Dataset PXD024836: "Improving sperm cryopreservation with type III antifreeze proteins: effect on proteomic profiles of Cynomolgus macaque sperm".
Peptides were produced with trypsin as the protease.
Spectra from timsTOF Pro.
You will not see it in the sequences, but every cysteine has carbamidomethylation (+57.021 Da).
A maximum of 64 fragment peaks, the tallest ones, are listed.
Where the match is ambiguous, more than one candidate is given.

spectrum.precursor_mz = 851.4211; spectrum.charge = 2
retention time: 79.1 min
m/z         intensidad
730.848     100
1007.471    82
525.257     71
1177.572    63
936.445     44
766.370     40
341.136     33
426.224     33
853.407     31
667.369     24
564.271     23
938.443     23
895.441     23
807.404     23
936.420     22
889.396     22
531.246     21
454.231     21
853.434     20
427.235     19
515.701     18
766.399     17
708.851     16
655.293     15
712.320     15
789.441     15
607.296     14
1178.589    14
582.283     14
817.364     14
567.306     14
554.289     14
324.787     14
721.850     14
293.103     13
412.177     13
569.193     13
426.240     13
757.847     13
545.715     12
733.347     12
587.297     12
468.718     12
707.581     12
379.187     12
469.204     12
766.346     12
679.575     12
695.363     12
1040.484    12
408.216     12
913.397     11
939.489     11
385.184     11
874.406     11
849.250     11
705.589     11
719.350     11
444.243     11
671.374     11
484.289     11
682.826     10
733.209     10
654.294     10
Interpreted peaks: 454.231 [b5]; 525.257 [b6]; 531.246 [y4]; 554.289 [a7]; 564.271 [b7-H2O]; 582.283 [b7]; 667.369 [a8]; 695.363 [b8]; 721.850 [y13-H2O++]; 730.848 [y13++]; 766.370 [y14++]; 766.399 [b9]; 807.404 [y6]; 895.441 [b10]; 936.445 [y7]; 1007.471 [y8]; 1040.484 [b11-H2O]; 1177.572 [y10]
Candidates, best first:
* LGAPDAGLAEYLFDIH [almost certain]
Modified residues: none
Molecular formula: C79H116N18O24
Calculated monoisotopic mass: 1700.8410 Da
Intensity explained: 48%
Measured neutral mass: 1700.828 Da
Specificity: one end was not made by the enzyme